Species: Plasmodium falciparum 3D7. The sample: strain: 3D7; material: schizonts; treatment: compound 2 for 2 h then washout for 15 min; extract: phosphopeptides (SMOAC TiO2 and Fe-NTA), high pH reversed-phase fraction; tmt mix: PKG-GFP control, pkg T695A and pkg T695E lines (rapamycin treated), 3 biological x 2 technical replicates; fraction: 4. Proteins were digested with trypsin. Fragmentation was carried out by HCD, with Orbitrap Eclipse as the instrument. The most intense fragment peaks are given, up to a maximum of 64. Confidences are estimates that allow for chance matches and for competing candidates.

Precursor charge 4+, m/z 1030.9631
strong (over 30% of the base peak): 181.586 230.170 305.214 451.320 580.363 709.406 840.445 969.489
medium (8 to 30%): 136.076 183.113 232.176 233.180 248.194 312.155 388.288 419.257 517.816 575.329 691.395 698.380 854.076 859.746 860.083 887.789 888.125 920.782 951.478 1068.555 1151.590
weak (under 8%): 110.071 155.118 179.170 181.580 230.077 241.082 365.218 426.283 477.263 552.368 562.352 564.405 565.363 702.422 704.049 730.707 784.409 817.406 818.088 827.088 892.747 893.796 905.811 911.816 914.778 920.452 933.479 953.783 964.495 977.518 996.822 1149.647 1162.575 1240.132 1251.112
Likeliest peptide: [TMTpro]-NK[TMTpro]NS[Phospho]DK[TMTpro]S[Phospho]ET[Phospho]NDEEEVT[Phospho]VEMEEK[TMTpro] (prob. 0.98)
Elemental formula: C134[13C]28H270N32[15N]8O72P4S; Precursor error: +4.0 ppm; Bond coverage: 8 of 21; Species: Plasmodium falciparum; Order taken from the database: N3-T16
Peak identities: 230.077 (internal ND), 305.214 (whole tag), 419.257 (b1), 426.283 (b2²⁺), 451.320 (y1), 517.816 (b4-H3PO4²⁺), 562.352 (y2-H2O), 575.329 (b5-H3PO4²⁺), 580.363 (y2), 691.395 (y3-H2O), 709.406 (y3), 840.445 (y4), 951.478 (y5-H2O), 969.489 (y5), 1068.555 (y6), 1149.647 (b5-H3PO4), 1151.590 (y7-H3PO4)